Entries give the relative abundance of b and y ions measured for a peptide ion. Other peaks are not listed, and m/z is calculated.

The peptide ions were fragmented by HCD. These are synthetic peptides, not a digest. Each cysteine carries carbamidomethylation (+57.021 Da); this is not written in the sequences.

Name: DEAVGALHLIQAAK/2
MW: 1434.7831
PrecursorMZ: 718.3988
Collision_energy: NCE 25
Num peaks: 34
147.113 135 y1
218.150 105 y2
245.077 328 b2
289.187 131 y3
316.114 853 b3
390.740 19 y7++
415.182 203 b4
417.246 175 y4
447.282 23 y8++
472.204 58 b5
482.801 44 y9++
511.311 344 y10++
530.330 111 y5
543.241 150 b6
560.846 449 y11++
574.309 52 b11++
596.364 495 y12++
609.828 71 b12++
643.414 151 y6
645.346 44 b13++
656.325 107 b7
660.885 261 y13++
780.473 473 y7
793.384 116 b8
893.557 317 y8
906.468 116 b9
964.594 153 y9
1019.552 148 b10
1021.615 999 y10
1120.684 170 y11
1147.611 95 b11
1191.721 57 y12
1218.648 114 b12
1289.685 176 b13

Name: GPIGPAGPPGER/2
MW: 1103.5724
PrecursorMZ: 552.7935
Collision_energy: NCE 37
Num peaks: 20
155.081 690 b2
175.119 76 y1
268.166 61 b3
304.162 8 y2
306.659 7 y6++
325.187 111 b4
361.183 12 y3
390.704 114 y8++
419.214 43 y9++
422.240 5 b5
458.236 57 y4
493.277 21 b6
524.283 20 y11++
550.298 12 b7
555.289 241 y5
612.310 373 y6
683.347 228 y7
780.400 661 y8
837.421 999 y9
950.505 221 y10

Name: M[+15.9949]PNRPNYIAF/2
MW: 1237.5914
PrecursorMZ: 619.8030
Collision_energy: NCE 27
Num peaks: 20
166.086 380 y1
237.123 428 y2
245.095 26 b2
350.207 25 y3
359.138 10 b3
363.671 108 b6++
445.203 999 b7++
501.745 348 b8++
515.240 57 b4
537.263 257 b9++
546.285 12 y9++
612.292 11 b5
724.366 14 y6
726.335 134 b6
880.468 18 y7
889.398 566 b7
994.510 32 y8
1002.483 377 b8
1073.520 121 b9
1091.563 32 y9

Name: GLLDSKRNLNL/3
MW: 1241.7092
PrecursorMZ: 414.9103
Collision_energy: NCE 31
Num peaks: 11
132.102 332 y1
171.113 967 b2
246.145 71 y2
284.197 999 b3
422.754 465 y7++
480.267 519 y8++
536.809 687 y9++
629.373 111 y5
757.468 91 y6
844.500 306 y7
959.527 295 y8

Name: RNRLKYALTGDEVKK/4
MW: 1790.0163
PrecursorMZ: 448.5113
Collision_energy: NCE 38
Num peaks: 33
147.113 442 y1
187.642 34 y3++
214.130 139 b3++
252.163 19 y4++
270.672 50 b4++
271.151 35 b2
275.208 758 y2
277.836 21 b6+++
301.515 61 b7+++
309.676 76 y5++
334.719 278 b5++
338.187 92 y6++
339.210 54 b8+++
372.893 38 b9+++
374.276 309 y3
388.711 69 y7++
391.900 45 b10+++
416.251 360 b6++
427.252 45 b3
451.770 999 b7++
503.319 212 y4
506.279 7 b13+++
508.312 466 b8++
540.336 100 b4
558.835 49 b9++
587.346 95 b10++
618.346 145 y5
644.860 371 b11++
668.431 9 b5
675.367 397 y6
709.381 92 b12++
776.415 174 y7
902.532 23 b7

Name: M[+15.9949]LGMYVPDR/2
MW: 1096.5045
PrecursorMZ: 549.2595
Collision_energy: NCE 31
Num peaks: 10
175.119 230 y1
261.127 323 b2
318.148 206 b3
387.199 463 y3
449.189 29 b4
486.267 188 y4
649.330 384 y5
780.371 181 y6
837.392 999 y7
950.476 124 y8

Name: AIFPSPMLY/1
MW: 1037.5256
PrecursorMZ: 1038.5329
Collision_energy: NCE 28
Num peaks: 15
182.081 3 y1
185.128 73 b2
295.165 116 y2
332.197 136 b3
426.206 27 y3
429.250 30 b4
516.282 55 b5
523.258 999 y4
610.291 65 y5
613.334 17 b6
707.343 818 y6
744.375 96 b7
854.412 305 y7
857.459 116 b8
967.496 2 y8

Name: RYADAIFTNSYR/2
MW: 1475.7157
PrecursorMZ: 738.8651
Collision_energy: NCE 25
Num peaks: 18
175.119 955 y1
338.182 20 y2
391.209 27 b3
506.236 999 b4
570.278 29 b10++
577.273 43 b5
660.815 20 y11++
690.357 100 b6
787.373 35 y6
837.425 69 b7
938.473 31 b8
971.495 770 y8
1052.516 61 b9
1086.521 34 y9
1139.548 37 b10
1157.559 19 y10
1302.611 93 b11
1320.622 115 y11

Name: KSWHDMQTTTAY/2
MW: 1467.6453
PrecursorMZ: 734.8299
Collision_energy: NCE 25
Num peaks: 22
182.081 250 y1
216.134 18 b2
253.118 296 y2
354.166 138 y3
402.214 37 b3
455.214 58 y4
457.203 47 b7++
507.727 157 b8++
539.273 144 b4
556.261 56 y5
558.251 243 b9++
608.774 605 b10++
644.293 999 b11++
654.299 96 b5
684.320 20 y6
785.340 97 b6
913.398 191 b7
1014.446 152 b8
1067.446 39 y9
1115.494 162 b9
1216.542 92 b10
1287.579 46 b11

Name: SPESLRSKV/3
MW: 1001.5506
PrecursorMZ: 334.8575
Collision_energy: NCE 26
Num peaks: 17
118.086 116 y1
185.092 115 b2
245.161 6 y4++
246.181 19 y2
301.703 20 y5++
314.135 58 b3
335.680 35 b6++
345.219 275 y6++
379.196 7 b7++
409.740 689 y7++
443.243 26 b8++
458.267 999 y8++
489.314 62 y4
602.398 103 y5
670.352 17 b6
689.430 561 y6
818.473 354 y7

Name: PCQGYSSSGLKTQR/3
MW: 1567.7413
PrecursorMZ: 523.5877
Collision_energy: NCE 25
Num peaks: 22
175.119 54 y1
258.091 412 b2
266.664 28 y4++
351.716 56 y6++
386.149 138 b3
395.233 50 y7++
404.225 138 y3
438.749 47 y8++
443.171 42 b4
482.265 105 y9++
532.320 160 y4
563.796 66 y10++
592.307 599 y11++
606.234 86 b5
656.336 999 y12++
702.426 62 y6
736.352 761 y13++
789.458 27 y7
876.490 25 y8
924.352 31 b9
963.522 39 y9
1037.436 30 b10

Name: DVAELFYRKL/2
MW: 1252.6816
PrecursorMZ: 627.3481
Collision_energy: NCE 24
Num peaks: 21
132.102 11 y1
215.103 470 b2
260.197 99 y2
286.140 302 b3
415.182 468 b4
416.298 119 y3
420.261 59 y6++
484.782 175 y7++
497.753 13 b8++
520.300 999 y8++
528.266 224 b5
561.801 51 b9++
569.835 297 y9++
579.361 342 y4
675.335 86 b6
726.430 761 y5
839.514 557 y6
968.556 339 y7
994.499 133 b8
1039.594 458 y8
1122.594 19 b9